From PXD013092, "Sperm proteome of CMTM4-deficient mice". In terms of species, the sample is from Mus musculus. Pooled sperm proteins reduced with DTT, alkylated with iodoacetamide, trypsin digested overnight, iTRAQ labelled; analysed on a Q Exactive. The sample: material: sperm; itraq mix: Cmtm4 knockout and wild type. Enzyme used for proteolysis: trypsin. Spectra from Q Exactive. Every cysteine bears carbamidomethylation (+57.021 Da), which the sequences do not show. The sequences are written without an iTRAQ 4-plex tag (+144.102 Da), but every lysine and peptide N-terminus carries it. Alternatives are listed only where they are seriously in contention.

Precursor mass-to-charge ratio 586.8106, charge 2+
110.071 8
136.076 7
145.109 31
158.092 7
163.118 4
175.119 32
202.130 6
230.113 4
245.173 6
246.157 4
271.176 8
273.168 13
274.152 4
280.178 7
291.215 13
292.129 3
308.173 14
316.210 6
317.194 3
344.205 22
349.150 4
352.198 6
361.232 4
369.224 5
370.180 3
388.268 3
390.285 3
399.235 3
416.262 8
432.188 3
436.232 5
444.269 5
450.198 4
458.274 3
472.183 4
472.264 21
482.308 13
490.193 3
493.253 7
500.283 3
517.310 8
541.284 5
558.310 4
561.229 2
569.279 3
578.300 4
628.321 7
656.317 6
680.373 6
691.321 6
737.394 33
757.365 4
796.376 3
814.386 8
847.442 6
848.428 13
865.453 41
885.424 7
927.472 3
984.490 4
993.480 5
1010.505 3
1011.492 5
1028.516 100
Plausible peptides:
- YQGYTGALR | secure
Molecular formula: C50[13C]3H81N14[15N]O15
Precursor error: -3.5 ppm
Explained intensity: 49%
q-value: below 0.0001
From protein: Lactotransferrin (Ltf, P08071)
Precursor neutral mass: 1171.607 Da
Residues the ladder does not order: none
What each peak is: imm. Y 136.076; intact tag 145.109; y1-NH3 158.092; y1 175.119; int TGA 230.113; y2-NH3 271.176; a1 280.178; b1 308.173; int QGY 349.150; y4-NH3 399.235; y4 416.262; b2 436.232; int QGYT 450.198; b3 493.253; y5-NH3 500.283; y5 517.310; precursor-NH3²⁺ 578.300; a4 628.321; b4 656.317; y6 680.373; y7 737.394; b5 757.365; b6-H2O 796.376; b6 814.386; y8-H2O 847.442; y8-NH3 848.428; y8 865.453; b7 885.424